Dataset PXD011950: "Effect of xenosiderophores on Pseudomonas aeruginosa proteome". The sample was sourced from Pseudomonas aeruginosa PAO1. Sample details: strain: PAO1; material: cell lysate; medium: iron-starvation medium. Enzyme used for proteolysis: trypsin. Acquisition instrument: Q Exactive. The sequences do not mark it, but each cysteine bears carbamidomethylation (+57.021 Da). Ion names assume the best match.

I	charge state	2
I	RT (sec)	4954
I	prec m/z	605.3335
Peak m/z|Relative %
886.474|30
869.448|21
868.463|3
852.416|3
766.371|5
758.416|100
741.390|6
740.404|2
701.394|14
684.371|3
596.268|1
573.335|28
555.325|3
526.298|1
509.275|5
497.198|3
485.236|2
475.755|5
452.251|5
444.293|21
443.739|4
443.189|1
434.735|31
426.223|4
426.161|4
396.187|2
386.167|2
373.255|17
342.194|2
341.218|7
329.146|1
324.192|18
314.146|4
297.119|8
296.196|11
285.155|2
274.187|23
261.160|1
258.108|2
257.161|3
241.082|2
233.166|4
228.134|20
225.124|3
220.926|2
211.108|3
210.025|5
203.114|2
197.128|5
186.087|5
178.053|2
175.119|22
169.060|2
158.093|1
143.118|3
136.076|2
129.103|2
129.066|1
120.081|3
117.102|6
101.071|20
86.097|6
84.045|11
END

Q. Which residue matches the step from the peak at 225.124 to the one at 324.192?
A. A difference of 99.068 is observed; it matches valine (V), residue mass 99.068.

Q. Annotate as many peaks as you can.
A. 758.416 y7 | 434.735 y8-H2O(2+) | 886.474 y8 | 573.335 y5 | 274.187 y2 | 175.119 y1 | 444.293 y4 | 869.448 y8-NH3 | 101.071 imm(Q) | 228.134 int VQ | 324.192 b3 | 373.255 y3 | 701.394 y6 | 84.045 a1 | 296.196 a3 | 341.218 int LVQ | 86.097 imm(L/I) | 741.390 y7-NH3 | 186.087 int QG | 452.251 b4 | 197.128 a2 | 766.371 b7 | 509.275 b5 | 314.146 int QGQ | 443.739 y8(2+) | 225.124 b2 | 868.463 y8-H2O | 684.371 y6-NH3 | 257.161 y2-NH3 | 555.325 y5-H2O | 285.155 int VQG | 386.167 int GQEA | 258.108 int QE | 740.404 y7-H2O | 342.194 y6-H2O(2+) | 329.146 int QEA | 443.189 int QGQE | 158.093 y1-NH3

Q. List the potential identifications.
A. [Gln->pyro-Glu]-QLVQGQEAVVR
Estimated confidence: very strong

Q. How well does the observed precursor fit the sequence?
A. Error in ppm: +0.9 (calculated m/z 605.3329).